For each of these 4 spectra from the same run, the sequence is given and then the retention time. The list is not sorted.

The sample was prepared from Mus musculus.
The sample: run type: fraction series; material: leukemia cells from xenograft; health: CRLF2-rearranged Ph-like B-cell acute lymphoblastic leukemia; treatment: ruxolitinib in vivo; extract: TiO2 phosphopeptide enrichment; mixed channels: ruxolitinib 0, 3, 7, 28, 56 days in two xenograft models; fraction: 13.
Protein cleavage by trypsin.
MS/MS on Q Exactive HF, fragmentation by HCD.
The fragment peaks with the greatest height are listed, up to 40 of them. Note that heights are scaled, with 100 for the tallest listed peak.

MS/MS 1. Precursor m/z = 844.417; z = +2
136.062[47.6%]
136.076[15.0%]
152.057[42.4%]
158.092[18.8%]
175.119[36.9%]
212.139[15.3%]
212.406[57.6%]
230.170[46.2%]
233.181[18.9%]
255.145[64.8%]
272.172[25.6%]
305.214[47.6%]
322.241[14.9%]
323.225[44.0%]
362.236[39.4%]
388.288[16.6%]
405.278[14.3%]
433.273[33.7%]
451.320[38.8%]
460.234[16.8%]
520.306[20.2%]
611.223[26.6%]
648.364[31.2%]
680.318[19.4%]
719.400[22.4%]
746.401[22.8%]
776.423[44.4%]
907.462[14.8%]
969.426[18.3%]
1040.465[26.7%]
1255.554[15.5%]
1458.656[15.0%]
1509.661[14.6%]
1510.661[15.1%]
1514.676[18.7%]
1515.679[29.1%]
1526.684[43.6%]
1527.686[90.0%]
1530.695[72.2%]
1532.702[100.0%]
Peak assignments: 255.145: y2-NH3, 305.214: cleaved tag, 776.423: b6, 362.236: b1, 175.119: y1, 433.273: b2, 648.364: b4, 1040.465: y10, 272.172: y2, 719.400: b5, 520.306: b3, 680.318: y6, 158.092: y1-NH3, 969.426: y9, 460.234: y4, 1255.554: y12, 136.076: immonium Y, 907.462: b7, 405.278: a2
Top candidate: [TMTpro]-GASQAGMTGYGMPR (prob. 99%)
Recorded at 42.7 min

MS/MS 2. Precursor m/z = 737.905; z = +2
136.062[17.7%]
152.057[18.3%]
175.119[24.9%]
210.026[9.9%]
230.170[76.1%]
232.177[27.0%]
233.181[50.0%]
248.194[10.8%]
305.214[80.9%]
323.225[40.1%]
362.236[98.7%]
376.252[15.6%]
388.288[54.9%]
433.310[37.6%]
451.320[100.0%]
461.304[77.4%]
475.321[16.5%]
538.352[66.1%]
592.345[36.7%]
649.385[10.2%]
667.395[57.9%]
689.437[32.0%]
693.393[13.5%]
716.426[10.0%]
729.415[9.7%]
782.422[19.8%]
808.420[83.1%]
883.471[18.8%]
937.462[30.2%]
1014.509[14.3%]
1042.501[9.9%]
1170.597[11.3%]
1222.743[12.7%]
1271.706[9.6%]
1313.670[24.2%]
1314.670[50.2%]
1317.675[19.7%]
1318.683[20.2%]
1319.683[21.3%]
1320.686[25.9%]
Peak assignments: 451.320: y1, 362.236: b1, 808.420: b5, 305.214: cleaved tag, 461.304: b2, 538.352: y2, 667.395: y3, 433.310: a2, 592.345: b3, 937.462: b6, 782.422: y4, 883.471: y5, 1014.509: y6, 693.393: b4, 649.385: y3-H2O
Top candidate: [TMTpro]-GVMTDESK[TMTpro] (prob. 99%)
Recorded at 35.0 min

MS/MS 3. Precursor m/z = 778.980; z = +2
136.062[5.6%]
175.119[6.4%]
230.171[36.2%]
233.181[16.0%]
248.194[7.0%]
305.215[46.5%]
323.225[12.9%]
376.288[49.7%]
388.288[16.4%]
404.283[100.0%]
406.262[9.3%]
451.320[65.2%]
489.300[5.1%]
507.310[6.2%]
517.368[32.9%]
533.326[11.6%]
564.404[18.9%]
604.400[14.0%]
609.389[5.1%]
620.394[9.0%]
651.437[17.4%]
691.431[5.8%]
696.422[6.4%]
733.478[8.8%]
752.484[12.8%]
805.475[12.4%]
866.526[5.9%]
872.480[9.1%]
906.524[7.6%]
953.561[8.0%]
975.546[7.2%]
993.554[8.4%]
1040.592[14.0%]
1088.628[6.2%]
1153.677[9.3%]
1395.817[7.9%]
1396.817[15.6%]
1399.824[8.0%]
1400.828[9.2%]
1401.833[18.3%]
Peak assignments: 404.283: b1, 451.320: y1, 376.288: a1, 305.215: cleaved tag, 517.368: b2, 564.404: y2, 651.437: y3, 604.400: b3, 1040.592: y7, 752.484: y4, 805.475: b5, 1153.677: y8, 993.554: b7, 953.561: y6, 906.524: b6, 975.546: b7-H2O, 1088.628: b8-H2O, 866.526: y5, 691.431: b4
Top candidate: [TMTpro]-VISSNTSLK[TMTpro] (prob. 99%)
Recorded at 58.6 min

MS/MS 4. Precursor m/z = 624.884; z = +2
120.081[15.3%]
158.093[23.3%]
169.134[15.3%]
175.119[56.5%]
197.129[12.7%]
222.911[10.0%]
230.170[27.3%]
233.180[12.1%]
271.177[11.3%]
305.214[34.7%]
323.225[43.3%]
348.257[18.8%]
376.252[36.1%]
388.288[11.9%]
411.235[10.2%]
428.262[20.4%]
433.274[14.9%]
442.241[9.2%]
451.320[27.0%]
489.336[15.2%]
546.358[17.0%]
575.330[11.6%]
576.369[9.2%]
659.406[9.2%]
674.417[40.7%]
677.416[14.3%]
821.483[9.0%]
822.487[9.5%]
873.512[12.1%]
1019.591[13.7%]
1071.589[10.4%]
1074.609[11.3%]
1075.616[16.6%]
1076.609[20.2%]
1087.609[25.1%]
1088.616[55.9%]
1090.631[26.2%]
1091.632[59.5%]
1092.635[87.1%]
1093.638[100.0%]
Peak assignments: 175.119: y1, 376.252: b1, 305.214: cleaved tag, 158.093: y1-NH3, 348.257: a1, 489.336: b2, 677.416: b4, 873.512: y8, 271.177: y2-NH3, 442.241: y4-NH3, 576.369: b3, 659.406: b4-H2O
Top candidate: [TMTpro]-AISTLNGLR (prob. 99%)
Recorded at 64.8 min